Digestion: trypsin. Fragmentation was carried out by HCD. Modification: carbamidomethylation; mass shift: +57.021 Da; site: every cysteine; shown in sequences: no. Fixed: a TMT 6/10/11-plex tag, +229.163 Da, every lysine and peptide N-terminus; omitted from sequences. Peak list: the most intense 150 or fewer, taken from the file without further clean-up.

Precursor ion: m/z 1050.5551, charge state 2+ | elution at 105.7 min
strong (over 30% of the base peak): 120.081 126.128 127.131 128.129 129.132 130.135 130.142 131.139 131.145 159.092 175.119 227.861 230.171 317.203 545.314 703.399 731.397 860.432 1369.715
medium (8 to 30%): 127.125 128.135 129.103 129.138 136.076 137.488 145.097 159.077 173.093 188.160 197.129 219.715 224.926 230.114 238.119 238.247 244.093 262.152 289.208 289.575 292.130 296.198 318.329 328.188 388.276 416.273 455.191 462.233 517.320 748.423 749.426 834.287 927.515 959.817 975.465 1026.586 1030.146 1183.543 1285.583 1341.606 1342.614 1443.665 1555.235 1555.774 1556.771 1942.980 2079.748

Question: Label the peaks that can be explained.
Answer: y6 = 860.43 | y7 = 975.47 | y11 = 1369.72 | b1 = 317.20 | b2 = 416.27 | b3 = 545.31 | b4 = 731.40 | b6 = 927.52 | b7 = 1026.59 | a1 = 289.21 | a2 = 388.28 | a3 = 517.32 | a4 = 703.40 | int. PV = 197.13 | int. PVV = 296.20 | int. VDL = 328.19 | immonium F = 120.08 | immonium Y = 136.08 | immonium W = 159.09 | cleaved tag = 230.17 | reporter ion = 126.13 | reporter ion = 127.13 | reporter ion = 127.13 | reporter ion = 128.13 | reporter ion = 128.14 | reporter ion = 129.13 | reporter ion = 129.14 | reporter ion = 130.14 | reporter ion = 130.14 | reporter ion = 131.14 | reporter ion = 131.15

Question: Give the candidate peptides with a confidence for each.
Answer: SVEWPVVVDLFFYRD - 99%